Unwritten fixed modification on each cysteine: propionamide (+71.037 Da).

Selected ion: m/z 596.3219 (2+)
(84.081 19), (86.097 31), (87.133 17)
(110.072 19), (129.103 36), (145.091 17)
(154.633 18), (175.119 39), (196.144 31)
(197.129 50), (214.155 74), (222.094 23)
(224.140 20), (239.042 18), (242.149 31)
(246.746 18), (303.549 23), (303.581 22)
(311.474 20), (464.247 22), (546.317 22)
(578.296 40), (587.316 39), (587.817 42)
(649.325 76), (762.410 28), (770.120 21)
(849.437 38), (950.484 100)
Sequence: QITSLANSTTR
Posterior probability: 0.99
Formula: C48H86N16O19; Explained intensity: 61%; Bonds covered: 7 of 10; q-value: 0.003; Neutral mass: 1190.629 Da; Cleavage: one end was not made by the enzyme; Order not shown by the fragments: Q1-I2, S8-T10
Identified fragments: 86.097 -> imm(L/I); 175.119 -> y1; 214.155 -> a2; 224.140 -> b2-H2O; 242.149 -> b2; 464.247 -> y4; 578.296 -> y5; 587.316 -> precursor-H2O++; 587.817 -> precursor-NH3++; 649.325 -> y6; 762.410 -> y7; 849.437 -> y8; 950.484 -> y9

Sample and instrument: The sample derives from Bos taurus. Sample details: strain: German Holstein; material: kidney cortex and medulla; medium: total mixed ration, 15% crude protein. The sample was digested using trypsin. Run on Q Exactive HF.